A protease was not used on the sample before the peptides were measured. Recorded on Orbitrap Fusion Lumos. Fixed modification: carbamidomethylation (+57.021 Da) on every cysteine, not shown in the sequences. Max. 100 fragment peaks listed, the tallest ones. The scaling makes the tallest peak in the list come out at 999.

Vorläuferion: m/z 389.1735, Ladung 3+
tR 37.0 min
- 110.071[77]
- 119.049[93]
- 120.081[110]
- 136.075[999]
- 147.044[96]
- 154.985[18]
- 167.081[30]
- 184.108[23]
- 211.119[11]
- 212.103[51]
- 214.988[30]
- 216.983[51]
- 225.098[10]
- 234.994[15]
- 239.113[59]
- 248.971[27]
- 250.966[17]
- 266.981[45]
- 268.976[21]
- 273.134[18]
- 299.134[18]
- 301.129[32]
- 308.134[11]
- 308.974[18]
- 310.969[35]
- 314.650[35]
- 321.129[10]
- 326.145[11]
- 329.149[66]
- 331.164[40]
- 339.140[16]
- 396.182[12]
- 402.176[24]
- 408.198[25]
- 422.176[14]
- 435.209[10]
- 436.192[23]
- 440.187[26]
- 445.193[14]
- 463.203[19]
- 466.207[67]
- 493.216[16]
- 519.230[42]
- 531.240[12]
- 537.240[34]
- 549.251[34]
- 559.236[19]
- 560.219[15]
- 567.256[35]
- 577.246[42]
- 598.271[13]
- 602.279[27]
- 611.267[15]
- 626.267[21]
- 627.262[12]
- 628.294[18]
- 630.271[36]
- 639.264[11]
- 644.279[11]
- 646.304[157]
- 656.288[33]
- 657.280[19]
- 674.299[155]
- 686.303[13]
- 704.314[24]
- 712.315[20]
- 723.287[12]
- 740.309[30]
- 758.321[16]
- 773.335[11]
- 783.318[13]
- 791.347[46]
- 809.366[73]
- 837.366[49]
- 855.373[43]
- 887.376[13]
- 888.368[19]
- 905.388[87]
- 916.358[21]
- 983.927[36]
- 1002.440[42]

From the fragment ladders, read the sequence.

The neutral mass is 1164.499 Da for the 3+ precursor at m/z 389.1735.

y ions, from the C-terminus, starting at water plus a proton (19.018):
y2 329.149: +310.131 = a gap that fits F + Y (order open)
y3 466.207: +137.058 = H
y4 567.256: +101.049 = T
y5 704.314: +137.058 = H
y6 791.347: +87.033 = S
y7 905.388: +114.041 = N
y8 1002.440: +97.052 = P
Between the last y ion and the whole peptide (MH+): 163.07 = Y

These steps get as far as YPNSHTH[310.131 Da], leaving the gaps open.

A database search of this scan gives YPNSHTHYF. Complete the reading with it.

310.131 Da is YF, whose residues add up to 310.132.
Calculated mass 1164.499 Da; observed 1164.499 Da.

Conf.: confident, 99%
Fragment ions: 136.075 [imm. Y], 674.299 [internal-PNSHTH], 120.081 [imm. F], 905.388 [y7+], 110.071 [imm. H], 809.366 [a7+], 466.207 [y3+], 329.149 [y2+], 239.113 [internal-HT], 212.103 [internal-PN], 837.366 [b7+], 791.347 [y6+], 1002.440 [y8+], 567.256 [y4+], 537.240 [internal-PNSHT], 549.251 [y4-H2O+], 301.129 [internal-HY], 440.187 [internal-NSHT], 402.176 [internal-THY], 704.314 [y5+], 184.108 [internal-PN-CO], 436.192 [internal-PNSH], 888.368 [y7-NH3+], 463.203 [internal-SHTH], 299.134 [internal-PNS], 273.134 [internal-HY-CO], 493.216 [y8-NH3++], 339.140 [internal-NSH], 686.303 [y5-H2O+], 887.376 [y7-H2O+], 773.335 [y6-H2O+], 308.134 [internal-SHT-H2O], 211.119 [internal-HT-CO], 326.145 [internal-SHT], 225.098 [internal-SH], 321.129 [internal-NSH-H2O]